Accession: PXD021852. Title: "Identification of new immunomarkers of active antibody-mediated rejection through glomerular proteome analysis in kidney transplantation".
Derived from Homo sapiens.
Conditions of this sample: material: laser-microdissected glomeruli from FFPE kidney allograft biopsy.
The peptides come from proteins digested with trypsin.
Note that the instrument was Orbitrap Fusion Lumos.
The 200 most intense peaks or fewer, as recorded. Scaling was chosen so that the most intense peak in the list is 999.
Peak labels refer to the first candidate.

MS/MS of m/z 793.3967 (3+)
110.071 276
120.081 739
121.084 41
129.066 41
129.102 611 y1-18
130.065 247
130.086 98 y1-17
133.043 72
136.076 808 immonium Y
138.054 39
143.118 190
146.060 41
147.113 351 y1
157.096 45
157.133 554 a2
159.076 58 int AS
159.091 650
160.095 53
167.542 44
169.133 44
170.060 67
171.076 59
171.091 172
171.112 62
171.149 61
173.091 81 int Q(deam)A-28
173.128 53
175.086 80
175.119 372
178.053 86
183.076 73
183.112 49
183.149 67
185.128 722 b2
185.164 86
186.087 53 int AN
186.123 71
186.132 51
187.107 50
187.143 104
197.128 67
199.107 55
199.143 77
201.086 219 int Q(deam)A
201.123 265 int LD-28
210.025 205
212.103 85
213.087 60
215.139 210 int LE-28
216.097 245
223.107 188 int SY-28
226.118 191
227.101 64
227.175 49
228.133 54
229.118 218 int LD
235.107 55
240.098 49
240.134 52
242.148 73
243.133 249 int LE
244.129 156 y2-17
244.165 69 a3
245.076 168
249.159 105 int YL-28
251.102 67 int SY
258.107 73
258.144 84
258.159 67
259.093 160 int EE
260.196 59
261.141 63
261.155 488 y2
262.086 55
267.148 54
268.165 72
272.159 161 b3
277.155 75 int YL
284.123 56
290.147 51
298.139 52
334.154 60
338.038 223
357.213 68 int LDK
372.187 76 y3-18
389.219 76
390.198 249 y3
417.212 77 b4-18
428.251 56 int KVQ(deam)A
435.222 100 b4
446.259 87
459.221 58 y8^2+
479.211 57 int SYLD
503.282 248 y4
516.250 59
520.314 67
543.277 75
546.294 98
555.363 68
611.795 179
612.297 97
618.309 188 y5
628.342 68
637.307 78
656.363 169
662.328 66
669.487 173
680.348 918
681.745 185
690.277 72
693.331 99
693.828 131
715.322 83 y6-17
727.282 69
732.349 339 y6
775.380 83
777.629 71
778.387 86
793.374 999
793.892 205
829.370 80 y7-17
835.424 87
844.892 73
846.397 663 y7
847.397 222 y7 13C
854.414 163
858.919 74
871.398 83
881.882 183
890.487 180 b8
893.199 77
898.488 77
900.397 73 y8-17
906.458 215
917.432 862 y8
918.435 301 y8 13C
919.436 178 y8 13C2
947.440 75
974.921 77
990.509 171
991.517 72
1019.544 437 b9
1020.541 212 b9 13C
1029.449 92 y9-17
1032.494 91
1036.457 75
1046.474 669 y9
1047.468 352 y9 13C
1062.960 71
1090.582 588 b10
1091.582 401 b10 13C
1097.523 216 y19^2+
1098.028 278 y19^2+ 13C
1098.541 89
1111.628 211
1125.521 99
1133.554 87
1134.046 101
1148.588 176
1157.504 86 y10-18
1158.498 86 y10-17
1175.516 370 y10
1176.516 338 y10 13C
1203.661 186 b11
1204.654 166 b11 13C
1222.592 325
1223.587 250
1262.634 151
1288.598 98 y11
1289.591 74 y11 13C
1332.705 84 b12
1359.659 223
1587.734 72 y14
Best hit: LASYLDKVQ(deam)ALEEANNDLENK
Reliability: 98%
Other possibilities: none found
PTMs: deamidation on Q9 | Calculated monoisotopic mass: 2377.1649 Da | Error: +1.4 ppm | Share of listed intensity explained: 51% | Bond coverage: 17 of 20 | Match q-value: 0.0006 | Source protein: Keratin, type I cytoskeletal 9 (KRT9, P35527) | Protein's organism: Homo sapiens | Measured neutral mass: 2377.168 Da | Order taken from the database: L1-A2, L5-K7